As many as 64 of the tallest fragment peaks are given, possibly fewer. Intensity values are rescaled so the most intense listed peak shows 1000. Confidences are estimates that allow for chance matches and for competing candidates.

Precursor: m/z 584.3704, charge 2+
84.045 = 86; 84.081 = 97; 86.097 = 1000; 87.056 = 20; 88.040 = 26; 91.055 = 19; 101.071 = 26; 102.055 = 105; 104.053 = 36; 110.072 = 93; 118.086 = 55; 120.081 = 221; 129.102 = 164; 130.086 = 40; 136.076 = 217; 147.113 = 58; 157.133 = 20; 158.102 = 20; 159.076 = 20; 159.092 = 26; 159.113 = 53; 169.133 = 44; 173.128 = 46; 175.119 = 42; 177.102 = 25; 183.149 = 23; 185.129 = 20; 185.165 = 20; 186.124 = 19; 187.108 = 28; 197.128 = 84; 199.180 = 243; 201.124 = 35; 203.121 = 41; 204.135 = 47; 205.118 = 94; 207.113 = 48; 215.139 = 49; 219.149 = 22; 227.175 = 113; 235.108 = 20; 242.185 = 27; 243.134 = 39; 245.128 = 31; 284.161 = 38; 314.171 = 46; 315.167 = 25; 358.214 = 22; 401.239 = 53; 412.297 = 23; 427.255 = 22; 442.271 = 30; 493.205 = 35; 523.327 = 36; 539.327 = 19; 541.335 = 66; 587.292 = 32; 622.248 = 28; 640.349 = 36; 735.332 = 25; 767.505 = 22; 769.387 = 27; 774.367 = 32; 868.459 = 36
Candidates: {"ILEALKVPVSV": "high"}
PTMs: none | Elemental formula: C55H98N12O15 | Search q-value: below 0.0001 | Organism: Glycine max | Neutral mass: 1166.726 Da | Order not shown by the fragments: E3-A4, L5-V7, P8-V9
Fragment assignments: 84.045: Imm-E-H2O | 84.081: Imm-K-NH3 | 86.097: Imm-L/I | 102.055: Imm-E | 118.086: y1 | 187.108: y2-H2O | 199.180: a2 | 205.118: y2 | 227.175: b2 | 284.161: int. PVS | 314.171: int. LEA | 401.239: y4 | 427.255: b4 | 767.505: b7

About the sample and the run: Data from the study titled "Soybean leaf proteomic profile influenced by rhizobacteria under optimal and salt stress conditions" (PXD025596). The origin of the sample is Glycine max. Digestion of the proteins employed trypsin. Recorded on Q Exactive HF.